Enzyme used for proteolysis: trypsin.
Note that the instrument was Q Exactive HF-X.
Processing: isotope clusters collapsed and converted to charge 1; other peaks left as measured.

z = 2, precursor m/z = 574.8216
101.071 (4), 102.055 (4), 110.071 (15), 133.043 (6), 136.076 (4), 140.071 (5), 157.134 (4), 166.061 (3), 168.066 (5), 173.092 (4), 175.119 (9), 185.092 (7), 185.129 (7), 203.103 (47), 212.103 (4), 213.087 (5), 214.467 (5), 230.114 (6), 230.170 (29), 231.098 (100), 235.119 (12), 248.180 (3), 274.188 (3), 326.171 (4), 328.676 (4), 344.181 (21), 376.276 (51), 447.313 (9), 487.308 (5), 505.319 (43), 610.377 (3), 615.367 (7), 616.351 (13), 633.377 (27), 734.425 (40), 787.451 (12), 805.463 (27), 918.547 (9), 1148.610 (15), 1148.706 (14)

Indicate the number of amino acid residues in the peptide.
The peptide has 8 residues.

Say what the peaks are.
y1 +K[TMT6plex]	376.276
y2 +E	505.319
y3 +Q	633.377
y4 +T	734.425
y5 +A	805.463
y6 +L	918.547
b2 +TE	231.098
b3 +L	344.181
y2-H2O	487.308
y3-H2O	615.367
y3-NH3	616.351
y5-H2O	787.451
b2-H2O	213.087
b3-H2O	326.171
a2	203.103
internal LA-CO	157.134
internal AT	173.092
internal LA	185.129
internal TQ-H2O	212.103
internal TQ	230.114
Imm-Q	101.071
Imm-E	102.055
whole tag	230.170

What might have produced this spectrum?
1. TELATQEK[TMT6plex]: firm, 99%

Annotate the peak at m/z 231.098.
That's b2 at m/z 231.098, in other words the first 2 residues (TE), charge 1+.